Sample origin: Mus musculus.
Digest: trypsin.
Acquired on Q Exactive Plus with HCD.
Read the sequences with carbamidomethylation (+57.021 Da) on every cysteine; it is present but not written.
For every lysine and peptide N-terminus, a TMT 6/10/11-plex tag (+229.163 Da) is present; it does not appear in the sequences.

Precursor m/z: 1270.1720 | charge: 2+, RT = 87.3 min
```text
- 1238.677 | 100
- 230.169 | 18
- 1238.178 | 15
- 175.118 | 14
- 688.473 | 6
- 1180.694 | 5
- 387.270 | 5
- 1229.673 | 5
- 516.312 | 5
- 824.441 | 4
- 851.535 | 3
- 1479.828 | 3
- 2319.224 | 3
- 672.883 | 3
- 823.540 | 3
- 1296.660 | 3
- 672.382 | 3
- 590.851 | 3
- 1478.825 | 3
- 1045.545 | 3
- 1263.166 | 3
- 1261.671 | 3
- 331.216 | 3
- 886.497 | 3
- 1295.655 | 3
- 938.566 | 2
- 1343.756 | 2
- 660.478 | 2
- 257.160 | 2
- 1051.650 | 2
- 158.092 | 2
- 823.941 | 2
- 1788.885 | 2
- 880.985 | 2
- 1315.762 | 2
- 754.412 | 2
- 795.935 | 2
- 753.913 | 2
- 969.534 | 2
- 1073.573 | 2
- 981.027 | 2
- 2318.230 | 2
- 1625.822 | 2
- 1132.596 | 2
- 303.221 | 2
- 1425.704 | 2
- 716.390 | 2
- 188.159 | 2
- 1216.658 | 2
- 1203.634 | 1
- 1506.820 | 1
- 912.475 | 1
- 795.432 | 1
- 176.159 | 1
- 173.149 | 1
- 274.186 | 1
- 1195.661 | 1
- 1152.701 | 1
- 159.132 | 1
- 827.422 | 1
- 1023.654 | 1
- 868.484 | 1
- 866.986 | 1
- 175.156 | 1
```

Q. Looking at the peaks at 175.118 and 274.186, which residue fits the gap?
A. The residue matching the gap of 99.068 is valine (V), residue mass 99.068.

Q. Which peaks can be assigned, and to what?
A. 175.118: y(1); 274.186: y(2); 387.270: y(3); 516.312: y(4); 716.390: y(6); 886.497: y(8); 331.216: b(1); 688.473: b(2); 851.535: b(3); 938.566: b(4); 1051.650: b(5); 1180.694: b(6); 1343.756: b(7); 1506.820: b(8); 753.913: b(8)++; 827.422: b(9)++; 912.475: b(11)++; 158.092: y(1)-NH3; 257.160: y(2)-NH3; 868.484: y(8)-H2O; 969.534: y(9)-CH4SO; 1132.596: y(10)-CH4SO; 1295.655: y(11)-CH4SO; 303.221: a(1); 660.478: a(2); 823.540: a(3); 1023.654: a(5); 1152.701: a(6); 1315.762: a(7); 1478.825: a(8); 1238.178: precursor-CH4SO++; 1261.671: precursor-NH3++; 230.169: whole tag; 754.412: b(8)++ 13C; 1296.660: y(11)-CH4SO 13C; 1479.828: a(8) 13C

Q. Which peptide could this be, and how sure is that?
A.
  TKYSLEYYM(ox)GLAEELVR, probability 99%

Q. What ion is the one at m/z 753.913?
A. The annotation at m/z 753.913 is b(8)++, which stands for the first 8 residues (TKYSLEYY), charge 2+.

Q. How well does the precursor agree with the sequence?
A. The calculated m/z is 1270.1796, so the error is -5.9 ppm.